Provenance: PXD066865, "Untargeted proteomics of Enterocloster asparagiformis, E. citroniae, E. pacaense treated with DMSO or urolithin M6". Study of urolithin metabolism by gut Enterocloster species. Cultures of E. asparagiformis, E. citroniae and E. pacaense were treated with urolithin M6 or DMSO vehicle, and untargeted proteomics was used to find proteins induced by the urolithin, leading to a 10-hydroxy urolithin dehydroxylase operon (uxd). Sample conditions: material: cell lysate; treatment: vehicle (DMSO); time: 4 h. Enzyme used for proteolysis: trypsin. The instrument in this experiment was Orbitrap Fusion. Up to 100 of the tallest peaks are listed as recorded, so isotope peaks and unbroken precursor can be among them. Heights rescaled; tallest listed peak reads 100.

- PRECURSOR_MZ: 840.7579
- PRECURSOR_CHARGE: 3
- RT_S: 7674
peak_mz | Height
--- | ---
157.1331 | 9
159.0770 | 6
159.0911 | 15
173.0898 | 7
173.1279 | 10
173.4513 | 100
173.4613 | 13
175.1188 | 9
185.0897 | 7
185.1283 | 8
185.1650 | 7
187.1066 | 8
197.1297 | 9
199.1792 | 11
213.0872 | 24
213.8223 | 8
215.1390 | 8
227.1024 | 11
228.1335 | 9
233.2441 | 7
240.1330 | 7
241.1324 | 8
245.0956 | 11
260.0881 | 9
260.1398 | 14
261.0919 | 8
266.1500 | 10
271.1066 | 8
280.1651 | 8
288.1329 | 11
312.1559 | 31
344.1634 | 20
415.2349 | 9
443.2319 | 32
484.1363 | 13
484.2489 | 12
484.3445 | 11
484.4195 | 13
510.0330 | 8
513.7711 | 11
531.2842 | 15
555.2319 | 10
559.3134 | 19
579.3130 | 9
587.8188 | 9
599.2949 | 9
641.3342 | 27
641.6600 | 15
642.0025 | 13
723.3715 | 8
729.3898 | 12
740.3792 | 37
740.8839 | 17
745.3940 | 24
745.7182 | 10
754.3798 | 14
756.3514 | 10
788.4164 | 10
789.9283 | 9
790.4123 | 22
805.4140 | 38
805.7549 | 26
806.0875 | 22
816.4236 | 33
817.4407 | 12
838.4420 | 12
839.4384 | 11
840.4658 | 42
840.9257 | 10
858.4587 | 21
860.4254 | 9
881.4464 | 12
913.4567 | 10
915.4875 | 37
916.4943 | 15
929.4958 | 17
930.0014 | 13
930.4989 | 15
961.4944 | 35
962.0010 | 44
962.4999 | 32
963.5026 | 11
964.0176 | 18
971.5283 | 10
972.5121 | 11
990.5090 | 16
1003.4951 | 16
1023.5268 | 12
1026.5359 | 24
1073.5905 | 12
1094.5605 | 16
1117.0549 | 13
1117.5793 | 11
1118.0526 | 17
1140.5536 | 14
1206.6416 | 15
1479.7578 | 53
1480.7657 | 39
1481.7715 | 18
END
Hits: {"WTPDVPM(+15.99)VVPEINPEHFEVIR": 0.90}
Elemental formula: C116H174N28O33S | Explained intensity: 25% | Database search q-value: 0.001 | Protein: Aspartate-semialdehyde dehydrogenase (asd, C0D089) | Protein positions: 119-139 | Protein's organism: [Clostridium] asparagiforme | Precursor neutral mass: 2519.252 Da
Fragment ions: 175.1188 is y1, 929.4958 is y7, 1026.5359 is y8, 513.7711 is y8++, 1479.7578 is y12, 740.3792 is y12++, 789.9283 is y13++, 961.4944 is y16++, 288.1329 is b2, 260.1398 is a2, 159.0911 is imm. W, 740.8839 is y12++ M+1, 930.4989 is y7 M+1, 962.0010 is y16++ M+1, 962.4999 is y16++ M+2, 1480.7657 is y12 M+1, 1481.7715 is y12 M+2